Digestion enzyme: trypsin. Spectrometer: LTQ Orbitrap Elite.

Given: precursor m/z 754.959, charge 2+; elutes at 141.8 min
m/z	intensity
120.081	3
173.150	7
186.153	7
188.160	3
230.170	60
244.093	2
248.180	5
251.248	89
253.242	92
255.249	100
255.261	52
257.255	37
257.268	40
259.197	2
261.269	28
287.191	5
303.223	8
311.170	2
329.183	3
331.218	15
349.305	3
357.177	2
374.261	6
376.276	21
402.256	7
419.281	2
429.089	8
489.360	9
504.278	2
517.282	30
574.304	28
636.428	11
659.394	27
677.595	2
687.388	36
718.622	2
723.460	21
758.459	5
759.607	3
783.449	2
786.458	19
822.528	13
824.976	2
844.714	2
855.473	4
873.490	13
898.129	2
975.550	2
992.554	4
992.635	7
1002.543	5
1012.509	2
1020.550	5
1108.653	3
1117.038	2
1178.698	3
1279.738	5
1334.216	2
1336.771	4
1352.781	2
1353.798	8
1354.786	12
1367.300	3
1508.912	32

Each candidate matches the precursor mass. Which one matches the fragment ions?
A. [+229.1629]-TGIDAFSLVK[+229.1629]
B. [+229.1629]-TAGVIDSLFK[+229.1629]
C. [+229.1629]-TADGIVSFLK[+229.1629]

Option C, [+229.1629]-TADGIVSFLK[+229.1629]. Matched b and y ion counts: 5 for A, 8 for B and 15 for C.

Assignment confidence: very strong
Interpreted peaks: 230.17: tag ion, 687.39: b5, 1508.91: parent, 517.28: b3, 574.30: b4, 659.39: a5, 376.28: y1, 723.46: y4, 786.46: b6, 331.22: b1, 822.53: y5, 873.49: b7, 636.43: y3, 489.36: y2, 303.22: a1, 402.26: b2, 992.64: y7, 374.26: a2, 758.46: a6, 1002.54: b8-H2O, 1020.55: b8, 855.47: b7-H2O, 120.08: imm F, 1178.70: y9, 357.18: internal ADGI, 244.09: internal ADG